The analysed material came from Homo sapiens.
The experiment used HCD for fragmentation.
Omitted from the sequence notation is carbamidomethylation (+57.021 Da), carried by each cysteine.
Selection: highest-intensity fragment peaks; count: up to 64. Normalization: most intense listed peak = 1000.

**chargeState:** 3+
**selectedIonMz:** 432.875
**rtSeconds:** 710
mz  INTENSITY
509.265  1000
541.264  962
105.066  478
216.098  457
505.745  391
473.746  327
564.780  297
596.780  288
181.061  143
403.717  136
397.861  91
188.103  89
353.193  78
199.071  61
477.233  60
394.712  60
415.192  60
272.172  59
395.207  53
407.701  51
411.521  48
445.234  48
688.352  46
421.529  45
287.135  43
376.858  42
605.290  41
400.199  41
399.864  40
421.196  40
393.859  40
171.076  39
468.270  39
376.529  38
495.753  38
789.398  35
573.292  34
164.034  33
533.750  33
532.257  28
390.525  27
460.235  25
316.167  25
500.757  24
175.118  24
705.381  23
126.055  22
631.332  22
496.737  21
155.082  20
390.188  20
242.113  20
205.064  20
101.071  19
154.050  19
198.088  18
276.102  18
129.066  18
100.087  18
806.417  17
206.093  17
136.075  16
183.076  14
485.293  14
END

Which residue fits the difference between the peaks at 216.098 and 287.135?
The difference is 71.037, which corresponds to alanine (A), residue mass 71.037.

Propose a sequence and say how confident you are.
SQAGM(+15.99)TGYGRPR
Reliability: 99%
Alternatives: nothing close

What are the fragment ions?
{"509.265": "y10-CH4SO(2+)", "541.264": "y10(2+)", "216.098": "b2", "505.745": "y9(2+)", "473.746": "y9-CH4SO(2+)", "596.780": "y11-NH3(2+)", "403.717": "y7(2+)", "188.103": "a2", "353.193": "y6(2+)", "199.071": "b2-NH3", "477.233": "y8(2+)", "394.712": "y7-H2O(2+)", "272.172": "y2", "395.207": "y7-NH3(2+)", "445.234": "y8-CH4SO(2+)", "688.352": "y6-NH3", "287.135": "b3", "605.290": "y11(2+)", "468.270": "y4-NH3", "789.398": "y7-NH3", "573.292": "y11-CH4SO(2+)", "532.257": "y10-H2O(2+)", "316.167": "y5-NH3(2+)", "175.118": "y1", "705.381": "y6", "631.332": "y5-NH3", "496.737": "y9-H2O(2+)", "205.064": "internal GM(+15.99)", "101.071": "imm(Q)", "198.088": "b2-H2O", "276.102": "internal AGM(+15.99)", "129.066": "internal AG", "136.075": "imm(Y)", "485.293": "y4"}